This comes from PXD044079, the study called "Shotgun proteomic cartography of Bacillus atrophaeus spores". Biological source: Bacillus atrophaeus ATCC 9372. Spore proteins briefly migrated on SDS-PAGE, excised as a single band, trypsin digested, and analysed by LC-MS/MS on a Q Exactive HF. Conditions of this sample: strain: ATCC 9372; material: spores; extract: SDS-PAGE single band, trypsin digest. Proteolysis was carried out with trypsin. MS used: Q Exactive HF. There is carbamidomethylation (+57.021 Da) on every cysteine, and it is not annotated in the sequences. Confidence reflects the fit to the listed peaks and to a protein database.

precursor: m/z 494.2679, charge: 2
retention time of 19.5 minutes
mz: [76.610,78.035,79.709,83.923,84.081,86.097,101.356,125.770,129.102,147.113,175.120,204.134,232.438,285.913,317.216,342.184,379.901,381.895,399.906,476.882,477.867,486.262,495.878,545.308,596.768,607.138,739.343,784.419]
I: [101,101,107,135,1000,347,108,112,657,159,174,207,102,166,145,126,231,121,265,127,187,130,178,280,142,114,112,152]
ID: KADQPMLGK - confident, 99%
Modifications: none
Formula: C42H74N12O13S
Monoisotopic mass: 986.5219 Da
Cleavages seen: 4 of 8
Protein match: Cell wall endopeptidase (BATR1942_04180, A0ABN3Z7I6)
Position in protein: 21-29
Precursor neutral mass: 986.521 Da
Stretches of unproven order: K1-Q4, P5-M6
Assignments: {"147.113": "y1", "204.134": "y2", "317.216": "y3", "545.308": "y5", "129.102": "y1-H2O", "84.081": "immonium K-NH3", "86.097": "immonium L/I"}